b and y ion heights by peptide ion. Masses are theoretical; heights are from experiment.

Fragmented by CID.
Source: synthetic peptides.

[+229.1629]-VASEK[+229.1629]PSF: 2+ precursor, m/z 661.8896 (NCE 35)
253.118 1 y2
329.239 28 b1
350.171 5 y3
400.276 17 b2
487.308 100 b3
535.834 7 b6 2+
579.350 36 b7 2+
616.350 30 b4
707.429 30 y4
836.472 8 y5
923.504 24 y6
973.608 11 b5
994.541 57 y7

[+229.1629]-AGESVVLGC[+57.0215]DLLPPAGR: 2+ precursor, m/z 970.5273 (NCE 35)
301.207 4 b1
358.229 4 b2
400.230 6 y4
487.271 25 b3
497.283 88 y5
574.303 27 b4
610.367 10 y6
673.372 46 b5
723.451 88 y7
772.440 59 b6
820.427 2 y16 2+
838.478 8 y8
885.524 48 b7
942.546 12 b8
998.509 8 y9
1055.530 62 y10
1102.576 6 b9
1168.614 50 y11
1217.603 76 b10
1267.683 38 y12
1330.687 38 b11
1366.751 10 y13
1443.771 100 b12
1453.783 26 y14
1540.824 2 b13
1582.826 3 y15
1639.847 13 y16
1708.914 1 b15
1765.936 3 b16

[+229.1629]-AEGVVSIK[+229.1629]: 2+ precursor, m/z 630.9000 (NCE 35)
301.207 29 b1
376.276 75 y1
430.250 68 b2
487.271 36 b3
489.360 39 y2
576.392 100 y3
586.340 91 b4
675.460 89 y4
685.408 62 b5
772.440 38 b6
774.529 16 y5
831.550 73 y6
885.524 16 b7
960.593 41 y7